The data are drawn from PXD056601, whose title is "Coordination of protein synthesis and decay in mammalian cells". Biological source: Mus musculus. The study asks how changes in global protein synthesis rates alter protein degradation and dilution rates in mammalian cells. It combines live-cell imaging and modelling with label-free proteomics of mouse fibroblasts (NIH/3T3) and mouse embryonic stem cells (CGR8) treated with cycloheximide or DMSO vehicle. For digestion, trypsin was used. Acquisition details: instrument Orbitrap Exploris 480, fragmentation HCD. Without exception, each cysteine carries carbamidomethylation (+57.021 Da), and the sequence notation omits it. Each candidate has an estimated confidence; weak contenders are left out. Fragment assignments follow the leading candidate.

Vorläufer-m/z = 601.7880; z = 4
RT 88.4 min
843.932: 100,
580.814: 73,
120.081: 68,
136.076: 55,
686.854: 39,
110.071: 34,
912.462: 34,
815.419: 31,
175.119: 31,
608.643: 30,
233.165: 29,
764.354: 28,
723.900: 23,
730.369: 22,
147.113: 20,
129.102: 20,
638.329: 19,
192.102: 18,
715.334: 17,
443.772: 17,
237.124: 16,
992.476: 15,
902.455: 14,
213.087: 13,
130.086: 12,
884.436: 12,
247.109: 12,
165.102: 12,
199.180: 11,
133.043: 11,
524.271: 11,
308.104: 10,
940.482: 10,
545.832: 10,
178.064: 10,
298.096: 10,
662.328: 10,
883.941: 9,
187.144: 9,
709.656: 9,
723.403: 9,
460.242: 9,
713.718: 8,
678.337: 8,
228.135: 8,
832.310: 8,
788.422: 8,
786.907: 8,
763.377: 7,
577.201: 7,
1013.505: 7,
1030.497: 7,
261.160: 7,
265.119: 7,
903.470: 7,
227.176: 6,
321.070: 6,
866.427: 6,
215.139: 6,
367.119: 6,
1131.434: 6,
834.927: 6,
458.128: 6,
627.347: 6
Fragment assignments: 175.119 is y1 | 460.242 is y7++ | 524.271 is y8++ | 580.814 is y9++ | 638.329 is y10++ | 686.854 is y11++ | 730.369 is y12++ | 786.907 is y13++ | 815.419 is y14++ | 843.932 is y15++ | 912.462 is y16++ | 608.643 is y16+++ | 992.476 is y17++ | 715.334 is y18+++ | 764.354 is y19+++ | 261.160 is b2 | 902.455 is y7-NH3 | 678.337 is y11-NH3++ | 834.927 is y15-H2O++ | 233.165 is a2 | 213.087 is internal-PD | 228.135 is internal-GGL | 298.096 is internal-CH | 308.104 is internal-FC | 321.070 is internal-CC | 458.128 is internal-CCH | 110.071 is H immonium | 120.081 is F immonium | 133.043 is C(cam) immonium
First choice: IFCCHGGLSPDLQSMEQIRR - 99%
Elemental formula: C100H162N32O31S3 | Theoretical neutral mass: 2403.1246 Da | Mass error: -0.7 ppm | Residues the ladder does not order: S14-R19